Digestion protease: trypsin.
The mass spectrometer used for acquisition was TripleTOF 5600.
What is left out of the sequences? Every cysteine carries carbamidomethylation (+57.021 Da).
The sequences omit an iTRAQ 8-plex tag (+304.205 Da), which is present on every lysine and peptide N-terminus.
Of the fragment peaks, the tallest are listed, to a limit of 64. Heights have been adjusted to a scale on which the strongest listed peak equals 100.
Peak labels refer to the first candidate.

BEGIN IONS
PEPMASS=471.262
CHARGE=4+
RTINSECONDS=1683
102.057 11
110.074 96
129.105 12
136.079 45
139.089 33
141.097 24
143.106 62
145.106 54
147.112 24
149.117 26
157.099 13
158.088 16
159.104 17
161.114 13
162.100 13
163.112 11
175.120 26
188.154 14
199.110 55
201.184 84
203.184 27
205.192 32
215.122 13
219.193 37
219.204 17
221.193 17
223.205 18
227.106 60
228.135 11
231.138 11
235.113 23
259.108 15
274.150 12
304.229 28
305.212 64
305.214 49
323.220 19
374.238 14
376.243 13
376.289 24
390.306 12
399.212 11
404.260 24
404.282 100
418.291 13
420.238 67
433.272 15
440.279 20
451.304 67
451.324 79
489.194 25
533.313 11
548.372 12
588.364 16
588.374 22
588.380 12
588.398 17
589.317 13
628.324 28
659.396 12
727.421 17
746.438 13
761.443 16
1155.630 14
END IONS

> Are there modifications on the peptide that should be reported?
No modification to report.

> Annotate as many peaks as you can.
y1 +K 451.324, y2 +H 588.380, y4 +SA 746.438, y7 +FDF 1155.630, b1 +V 404.282, b4 +PPE 727.421, a1 376.289, immonium H 110.074, tag ion 305.214

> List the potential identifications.
VPPEFDFSAHK
ID confidence: very strong

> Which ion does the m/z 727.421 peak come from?
At m/z 727.421 the ion is b4, which denotes the first 4 residues (VPPE), charge 1+.